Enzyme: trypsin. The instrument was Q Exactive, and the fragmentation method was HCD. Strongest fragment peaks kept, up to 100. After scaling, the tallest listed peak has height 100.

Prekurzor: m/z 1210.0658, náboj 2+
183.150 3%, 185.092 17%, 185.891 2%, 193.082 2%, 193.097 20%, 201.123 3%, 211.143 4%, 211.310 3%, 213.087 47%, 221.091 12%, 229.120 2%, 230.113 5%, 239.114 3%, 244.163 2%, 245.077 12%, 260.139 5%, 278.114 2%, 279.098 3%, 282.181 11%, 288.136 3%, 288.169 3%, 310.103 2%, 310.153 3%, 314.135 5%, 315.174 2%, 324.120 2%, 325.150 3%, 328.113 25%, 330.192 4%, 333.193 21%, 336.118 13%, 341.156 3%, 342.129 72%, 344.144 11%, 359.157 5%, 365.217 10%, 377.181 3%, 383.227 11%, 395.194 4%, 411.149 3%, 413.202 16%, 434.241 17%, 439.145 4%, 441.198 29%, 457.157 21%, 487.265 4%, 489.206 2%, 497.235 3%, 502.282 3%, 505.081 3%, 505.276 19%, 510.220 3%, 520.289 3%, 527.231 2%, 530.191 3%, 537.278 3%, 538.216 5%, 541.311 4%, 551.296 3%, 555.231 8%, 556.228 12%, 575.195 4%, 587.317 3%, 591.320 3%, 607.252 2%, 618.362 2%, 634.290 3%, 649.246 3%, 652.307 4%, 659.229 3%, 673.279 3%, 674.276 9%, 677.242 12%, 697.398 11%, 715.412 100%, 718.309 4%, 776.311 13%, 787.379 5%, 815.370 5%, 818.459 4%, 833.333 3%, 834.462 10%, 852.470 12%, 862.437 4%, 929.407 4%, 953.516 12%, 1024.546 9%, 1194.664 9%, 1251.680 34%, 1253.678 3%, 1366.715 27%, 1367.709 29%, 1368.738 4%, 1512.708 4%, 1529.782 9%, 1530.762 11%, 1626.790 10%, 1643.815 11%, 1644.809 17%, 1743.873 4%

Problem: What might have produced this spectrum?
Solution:
#1 GYDPDEVNYN(deam)GGLATHPLATWK - 0.99

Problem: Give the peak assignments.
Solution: 333.193 (y2 +WK); 434.241 (y3 +T); 505.276 (y4 +A); 618.362 (y5 +L); 715.412 (y6 +P); 852.470 (y7 +H); 953.516 (y8 +T); 1024.546 (y9 +A); 1194.664 (y11 +GL); 1251.680 (y12 +G); 1366.715 (y13 +N(deam)); 1529.782 (y14 +Y); 1643.815 (y15 +N); 221.091 (b2 +GY); 336.118 (b3 +D); 677.242 (b6 +PDE); 776.311 (b7 +V); 487.265 (y4-H2O); 697.398 (y6-H2O); 834.462 (y7-H2O); 1626.790 (y15-NH3); 530.191 (b5-H2O); 659.229 (b6-H2O); 193.097 (a2); 649.246 (a6); 183.150 (internal-PL-CO); 185.092 (internal-DP-CO); 201.123 (internal-EV-CO); 211.143 (internal-PL); 213.087 (internal-DP); 229.120 (internal-EV); 239.114 (internal-TH); 245.077 (internal-DE); 260.139 (internal-TW-CO); 278.114 (internal-NY); 279.098 (internal-YD); 282.181 (internal-PLA); 288.136 (internal-TW); 310.153 (internal-ATH); 324.120 (internal-PDE-H2O); 328.113 (internal-DPD); 342.129 (internal-PDE); 344.144 (internal-DEV); 377.181 (internal-VNY); 383.227 (internal-PLAT); 441.198 (internal-PDEV); 457.157 (internal-DPDE); 1367.709 (y13 13C); 1644.809 (y15 13C)

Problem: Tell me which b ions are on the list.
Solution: b2, b3, b6 and b7.

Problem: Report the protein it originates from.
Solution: Uncharacterized protein (LMXM_06_0270, E9AKQ5), residues 32 to 53.

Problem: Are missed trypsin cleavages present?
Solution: It has none.